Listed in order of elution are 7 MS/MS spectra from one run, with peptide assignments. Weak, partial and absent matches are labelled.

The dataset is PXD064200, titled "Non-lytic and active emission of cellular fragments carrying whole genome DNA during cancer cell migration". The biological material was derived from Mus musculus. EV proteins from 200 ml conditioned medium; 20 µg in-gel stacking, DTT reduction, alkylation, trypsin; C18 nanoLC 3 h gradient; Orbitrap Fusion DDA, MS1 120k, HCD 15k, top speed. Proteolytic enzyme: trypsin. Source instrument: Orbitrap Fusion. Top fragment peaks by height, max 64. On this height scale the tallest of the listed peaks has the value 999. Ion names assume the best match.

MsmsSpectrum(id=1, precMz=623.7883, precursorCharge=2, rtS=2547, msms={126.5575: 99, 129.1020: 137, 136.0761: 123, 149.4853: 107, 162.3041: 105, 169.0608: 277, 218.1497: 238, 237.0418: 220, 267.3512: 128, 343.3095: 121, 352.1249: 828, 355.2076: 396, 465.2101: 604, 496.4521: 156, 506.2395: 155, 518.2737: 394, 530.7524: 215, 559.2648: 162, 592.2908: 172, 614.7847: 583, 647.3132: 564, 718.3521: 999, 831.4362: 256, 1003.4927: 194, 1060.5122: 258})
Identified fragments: y1-H2O at 129.1020, Y immonium at 136.0761, b2-H2O at 169.0608, y2 at 218.1497, y3 at 355.2076, y4 at 518.2737, y10²⁺ at 530.7524, y11²⁺ at 559.2648, prec-H2O²⁺ at 614.7847, y5 at 647.3132, y6 at 718.3521, y7 at 831.4362, y9 at 1003.4927, y10 at 1060.5122
Likeliest peptide: EGGGS[Formyl]LAEYHAK
Chance of being right: 85%
Precursor mass error: -0.4 ppm
Matched intensity: 64%
Cleavages seen: 9 of 11

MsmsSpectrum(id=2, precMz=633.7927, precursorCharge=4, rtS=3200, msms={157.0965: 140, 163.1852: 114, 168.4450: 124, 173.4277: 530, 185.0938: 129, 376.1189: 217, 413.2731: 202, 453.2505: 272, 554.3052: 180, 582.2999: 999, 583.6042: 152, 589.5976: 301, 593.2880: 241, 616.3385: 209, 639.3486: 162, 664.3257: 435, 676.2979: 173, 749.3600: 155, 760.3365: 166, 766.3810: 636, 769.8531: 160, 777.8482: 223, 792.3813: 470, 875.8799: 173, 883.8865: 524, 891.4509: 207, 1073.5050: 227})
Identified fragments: int PS-CO at 157.0965, int PS at 185.0938, b5 at 453.2505, a6 at 554.3052, b6 at 582.2999, y15³⁺ at 589.5976, y11-NH3²⁺ at 676.2979, b8-NH3 at 749.3600, y21³⁺ at 760.3365, b8 at 766.3810, y13²⁺ at 777.8482, y15²⁺ at 883.8865, y8 at 1073.5050
Likeliest peptide: RPGAAEPSPDGT[Formyl]TGHTYNQYTQR
Chance of being right: 15%
Other candidates: RPGAAEPSPDGTT[Formyl]GHTYNQYTQR (15%)
The peaks do not settle the modification site.

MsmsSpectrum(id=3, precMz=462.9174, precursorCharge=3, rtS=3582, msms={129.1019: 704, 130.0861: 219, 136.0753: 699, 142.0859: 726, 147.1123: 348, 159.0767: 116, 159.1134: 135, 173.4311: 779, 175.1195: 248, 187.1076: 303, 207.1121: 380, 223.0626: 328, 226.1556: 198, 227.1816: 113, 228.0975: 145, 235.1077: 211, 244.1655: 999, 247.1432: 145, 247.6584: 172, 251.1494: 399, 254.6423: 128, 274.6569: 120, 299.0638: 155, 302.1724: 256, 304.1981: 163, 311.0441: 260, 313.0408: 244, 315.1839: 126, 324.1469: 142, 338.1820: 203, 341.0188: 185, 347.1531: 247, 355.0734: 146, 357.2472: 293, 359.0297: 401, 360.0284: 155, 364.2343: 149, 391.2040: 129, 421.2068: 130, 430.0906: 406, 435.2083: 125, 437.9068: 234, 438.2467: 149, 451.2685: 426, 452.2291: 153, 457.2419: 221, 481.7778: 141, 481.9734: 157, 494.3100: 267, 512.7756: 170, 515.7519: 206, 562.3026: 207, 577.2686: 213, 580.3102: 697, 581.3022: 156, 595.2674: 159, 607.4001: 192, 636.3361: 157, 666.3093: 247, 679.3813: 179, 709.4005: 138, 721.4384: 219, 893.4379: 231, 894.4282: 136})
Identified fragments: y1-H2O at 129.1019, y1-NH3 at 130.0861, Y immonium at 136.0753, y1 at 147.1123, a1 at 159.1134, y2-H2O at 226.1556, y2 at 244.1655, y4²⁺ at 247.6584, y5²⁺ at 304.1981, y3 at 357.2472, int LHL at 364.2343, b3 at 421.2068, prec-NH3³⁺ at 457.2419, y4 at 494.3100, b9²⁺ at 515.7519, b5-H2O at 577.2686, b5 at 595.2674, y5 at 607.4001, b6 at 666.3093, y6 at 721.4384, b8 at 893.4379
Likeliest peptide: K[Carboxymethyl]YASSANLHLPK
Chance of being right: 75%

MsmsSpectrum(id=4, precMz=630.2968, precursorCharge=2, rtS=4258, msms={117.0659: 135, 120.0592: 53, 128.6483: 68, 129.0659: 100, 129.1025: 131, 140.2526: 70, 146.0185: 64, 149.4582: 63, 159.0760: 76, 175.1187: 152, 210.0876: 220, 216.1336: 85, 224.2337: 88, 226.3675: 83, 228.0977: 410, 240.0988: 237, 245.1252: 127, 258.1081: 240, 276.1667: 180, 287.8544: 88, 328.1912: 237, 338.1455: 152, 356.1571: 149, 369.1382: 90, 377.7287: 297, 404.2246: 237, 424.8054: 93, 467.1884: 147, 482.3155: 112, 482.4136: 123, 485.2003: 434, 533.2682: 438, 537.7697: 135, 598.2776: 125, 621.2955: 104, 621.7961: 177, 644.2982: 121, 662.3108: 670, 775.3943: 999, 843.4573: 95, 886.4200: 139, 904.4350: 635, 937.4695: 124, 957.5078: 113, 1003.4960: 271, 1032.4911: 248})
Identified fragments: y1 at 175.1187, b2-H2O at 210.0876, b2 at 228.0977, int QE-H2O at 240.0988, int QE at 258.1081, y2 at 276.1667, b3-H2O at 338.1455, b3 at 356.1571, y3 at 404.2246, b4-H2O at 467.1884, b4 at 485.2003, y4 at 533.2682, b5 at 598.2776, prec-H2O²⁺ at 621.2955, y5-H2O at 644.2982, y5 at 662.3108, y6 at 775.3943, y7-H2O at 886.4200, y7 at 904.4350, y8 at 1032.4911
Likeliest peptide: [Formyl]-AQQELEEQTR
Chance of being right: 90%
Precursor mass error: +0.1 ppm
Matched intensity: 66%
Cleavages seen: 8 of 9

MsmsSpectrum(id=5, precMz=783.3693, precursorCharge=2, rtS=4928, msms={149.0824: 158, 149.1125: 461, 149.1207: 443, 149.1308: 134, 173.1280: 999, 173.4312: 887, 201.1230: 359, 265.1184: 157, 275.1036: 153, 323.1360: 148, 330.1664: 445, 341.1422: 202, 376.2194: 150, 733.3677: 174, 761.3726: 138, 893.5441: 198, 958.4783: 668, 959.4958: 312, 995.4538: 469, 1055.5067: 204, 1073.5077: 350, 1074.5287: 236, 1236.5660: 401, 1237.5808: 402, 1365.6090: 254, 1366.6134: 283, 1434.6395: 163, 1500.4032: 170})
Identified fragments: a2 at 173.1280, b2 at 201.1230, int S[Formyl]PQ-H2O at 323.1360, b3 at 330.1664, int S[Formyl]PQ at 341.1422, y4 at 376.2194, y7 at 733.3677, y9 at 958.4783, y10-H2O at 1055.5067, y10 at 1073.5077, y11 at 1236.5660, y12 at 1365.6090, y12 13C at 1366.6134
Likeliest peptide: SIEYS[Formyl]PQLEDASAK
Chance of being right: 40%

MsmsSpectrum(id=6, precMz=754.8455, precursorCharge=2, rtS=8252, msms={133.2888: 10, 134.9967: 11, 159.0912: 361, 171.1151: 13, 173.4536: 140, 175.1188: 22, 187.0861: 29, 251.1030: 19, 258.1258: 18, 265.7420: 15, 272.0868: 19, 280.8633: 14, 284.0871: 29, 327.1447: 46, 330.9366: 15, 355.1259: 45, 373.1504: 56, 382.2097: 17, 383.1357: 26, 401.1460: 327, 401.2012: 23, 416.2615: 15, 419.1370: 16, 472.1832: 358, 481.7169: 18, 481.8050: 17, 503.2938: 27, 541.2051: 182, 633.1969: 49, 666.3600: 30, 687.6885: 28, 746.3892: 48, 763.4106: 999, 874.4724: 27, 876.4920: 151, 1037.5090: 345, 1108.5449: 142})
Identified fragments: W immonium at 159.0912, y1 at 175.1188, int YS at 251.1030, int WA at 258.1258, a3 at 373.1504, y6²⁺ at 382.2097, b3-H2O at 383.1357, b3 at 401.1460, y3 at 416.2615, int WAC[Carboxymethyl] at 419.1370, b4 at 472.1832, y4 at 503.2938, b5 at 633.1969, y5 at 666.3600, y6-NH3 at 746.3892, y6 at 763.4106, y7 at 876.4920, y8 at 1037.5090, y9 at 1108.5449
Likeliest peptide: [Formyl]-GEWAC[Carboxymethyl]IPYSQLR
Chance of being right: 90%
Precursor mass error: -0.1 ppm
Matched intensity: 82%
Cleavages seen: 8 of 11

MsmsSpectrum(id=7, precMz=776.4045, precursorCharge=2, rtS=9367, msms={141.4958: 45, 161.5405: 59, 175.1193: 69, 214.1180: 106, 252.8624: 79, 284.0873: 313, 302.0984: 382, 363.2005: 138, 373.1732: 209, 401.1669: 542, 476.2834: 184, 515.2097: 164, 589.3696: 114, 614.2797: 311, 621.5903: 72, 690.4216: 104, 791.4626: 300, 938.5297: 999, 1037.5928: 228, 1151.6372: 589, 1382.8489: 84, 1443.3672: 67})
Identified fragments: y1 at 175.1193, int VN at 214.1180, b3-H2O at 284.0873, b3 at 302.0984, y3 at 363.2005, a4 at 373.1732, b4 at 401.1669, y4 at 476.2834, b5 at 515.2097, y5 at 589.3696, b6 at 614.2797, y6 at 690.4216, y7 at 791.4626, y8 at 938.5297, y9 at 1037.5928, y10 at 1151.6372
Likeliest peptide: [Formyl]-GTDVNVFTTILTSR
Chance of being right: 90%
Precursor mass error: +0.3 ppm
Matched intensity: 92%
Cleavages seen: 10 of 13